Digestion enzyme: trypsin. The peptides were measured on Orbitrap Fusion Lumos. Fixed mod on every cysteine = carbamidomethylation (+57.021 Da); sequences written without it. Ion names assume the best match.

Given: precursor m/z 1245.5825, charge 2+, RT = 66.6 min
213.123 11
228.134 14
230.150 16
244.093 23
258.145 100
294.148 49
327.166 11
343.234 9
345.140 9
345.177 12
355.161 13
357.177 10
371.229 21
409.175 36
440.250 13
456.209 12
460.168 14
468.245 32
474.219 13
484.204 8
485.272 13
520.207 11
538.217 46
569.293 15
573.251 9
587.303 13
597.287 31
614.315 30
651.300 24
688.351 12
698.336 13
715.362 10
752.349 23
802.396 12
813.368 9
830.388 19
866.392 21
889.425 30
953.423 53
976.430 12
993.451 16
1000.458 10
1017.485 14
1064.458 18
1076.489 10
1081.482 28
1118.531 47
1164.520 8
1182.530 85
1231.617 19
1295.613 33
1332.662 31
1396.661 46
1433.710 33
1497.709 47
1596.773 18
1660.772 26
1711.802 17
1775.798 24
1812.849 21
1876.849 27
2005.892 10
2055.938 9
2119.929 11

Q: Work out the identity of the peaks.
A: y2+ 294.15, y3+ 409.18, y4+ 538.22, y5+ 651.30, y6+ 752.35, y7+ 866.39, y8+ 953.42, y9+ 1081.48, y10+ 1182.53, y11+ 1295.61, y12+ 1396.66, y13+ 1497.71, y14+ 1660.77, y15+ 1775.80, y16+ 1876.85, y17+ 2005.89, y18+ 2119.93, b3+ 258.15, b4+ 371.23, b5+ 485.27, b6+ 614.32, b7+ 715.36, b8+ 830.39, b9+ 993.45, y3-CH4SO+ 345.18, y4-CH4SO+ 474.22, y4-H2O+ 520.21, y5-CH4SO+ 587.30, y6-CH4SO+ 688.35, y8-CH4SO+ 889.43, y9-CH4SO+ 1017.49, y9-NH3+ 1064.46, y10-CH4SO+ 1118.53, y10-H2O+ 1164.52, y11-CH4SO+ 1231.62, y12-CH4SO+ 1332.66, y13-CH4SO+ 1433.71, y14-CH4SO+ 1596.77, y15-CH4SO+ 1711.80, y16-CH4SO+ 1812.85, y18-CH4SO+ 2055.94, b5-NH3+ 468.25, b6-NH3+ 597.29, b7-NH3+ 698.34, b8-NH3+ 813.37, b9-NH3+ 976.43, b10-H2O+ 1076.49, a3+ 230.15, a4+ 343.23, a8+ 802.40, LN internal 228.13, NE internal 244.09, NET internal 345.14, LNE internal 357.18, NETD internal 460.17

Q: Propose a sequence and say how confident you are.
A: SGLLNETDYTTLTQSNTLEDM[Oxidation]K
How sure: confident

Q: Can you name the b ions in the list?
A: b3, b4, b5, b6, b7, b8 and b9.

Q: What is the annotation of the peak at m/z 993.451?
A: The m/z 993.451 peak is b9+, meaning the first 9 residues (SGLLNETDY), charge 1+.